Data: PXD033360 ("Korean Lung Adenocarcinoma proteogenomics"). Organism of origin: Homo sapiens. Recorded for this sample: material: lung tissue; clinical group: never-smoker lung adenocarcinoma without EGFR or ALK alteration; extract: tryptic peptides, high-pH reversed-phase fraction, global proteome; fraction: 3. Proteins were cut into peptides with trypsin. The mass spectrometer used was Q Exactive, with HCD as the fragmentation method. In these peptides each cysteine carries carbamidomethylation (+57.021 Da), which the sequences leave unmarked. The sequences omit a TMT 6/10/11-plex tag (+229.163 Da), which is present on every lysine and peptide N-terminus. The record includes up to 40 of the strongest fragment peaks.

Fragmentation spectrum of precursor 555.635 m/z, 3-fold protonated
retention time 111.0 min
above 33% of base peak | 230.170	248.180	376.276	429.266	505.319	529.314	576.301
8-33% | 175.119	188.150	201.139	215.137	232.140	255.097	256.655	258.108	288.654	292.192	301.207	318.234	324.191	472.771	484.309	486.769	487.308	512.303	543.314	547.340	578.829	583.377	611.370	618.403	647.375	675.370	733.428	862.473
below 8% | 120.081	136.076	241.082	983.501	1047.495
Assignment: AQM[Oxidation]VQEDLEK (99%)
Molecular formula: C65[13C]8H123N15[15N]2O24S
Calculated mass: 1663.8857 Da
Share of listed intensity explained: 64%
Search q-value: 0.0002
Protein: Moesin (MSN, P26038)
Protein positions: 449-458
Species: Homo sapiens
Measured neutral mass: 1663.883 Da
Order not fixed by the main ion series: none
Peak annotations: cleaved tag = 230.170; int(QE) = 258.108; b1 = 301.207; y1 = 376.276; b2 = 429.266; y2-H2O = 487.308; y2 = 505.319; b3-CH4SO = 512.303; b3 = 576.301; b4-CH4SO = 611.370; y3 = 618.403; a4 = 647.375; b4 = 675.370; y4 = 733.428; y5 = 862.473; b7-CH4SO = 983.501; b7 = 1047.495